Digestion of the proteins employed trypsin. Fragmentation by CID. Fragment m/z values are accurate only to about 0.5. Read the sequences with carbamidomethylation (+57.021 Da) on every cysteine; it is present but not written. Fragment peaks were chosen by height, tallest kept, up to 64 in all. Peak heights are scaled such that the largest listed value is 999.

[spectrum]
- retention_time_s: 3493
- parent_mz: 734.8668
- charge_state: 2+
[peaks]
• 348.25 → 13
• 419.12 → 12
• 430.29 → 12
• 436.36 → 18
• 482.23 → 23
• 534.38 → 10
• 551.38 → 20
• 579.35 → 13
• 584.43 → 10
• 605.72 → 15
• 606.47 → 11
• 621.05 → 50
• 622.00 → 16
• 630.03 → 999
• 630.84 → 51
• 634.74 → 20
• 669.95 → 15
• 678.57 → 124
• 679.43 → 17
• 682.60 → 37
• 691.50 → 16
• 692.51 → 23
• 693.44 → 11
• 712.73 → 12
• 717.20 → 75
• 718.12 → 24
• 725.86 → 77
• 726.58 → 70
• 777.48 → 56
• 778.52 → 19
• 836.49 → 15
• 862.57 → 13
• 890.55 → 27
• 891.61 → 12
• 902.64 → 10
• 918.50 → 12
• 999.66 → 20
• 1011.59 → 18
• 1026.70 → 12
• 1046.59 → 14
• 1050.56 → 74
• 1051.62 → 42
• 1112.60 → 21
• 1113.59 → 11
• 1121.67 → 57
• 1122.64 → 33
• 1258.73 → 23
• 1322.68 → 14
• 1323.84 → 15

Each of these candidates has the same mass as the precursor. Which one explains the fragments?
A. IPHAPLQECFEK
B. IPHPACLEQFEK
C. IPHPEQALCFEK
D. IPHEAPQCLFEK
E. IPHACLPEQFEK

IPHACLPEQFEK (E). b and y ions with a match: 10 for A, 9 for B, 7 for C, 7 for D and 15 for E.

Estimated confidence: 0.99
Annotation: [(777.48, "y6"), (1050.56, "y8"), (1121.67, "y9"), (1258.73, "y10"), (630.03, "y10^2"), (678.57, "y11^2"), (692.51, "b6"), (918.50, "b8"), (1046.59, "b9"), (1322.68, "b11"), (621.05, "y10-18^2"), (725.86, "parent-18^2"), (693.44, "b6 isotope"), (778.52, "y6 isotope"), (1051.62, "y8 isotope"), (1122.64, "y9 isotope")]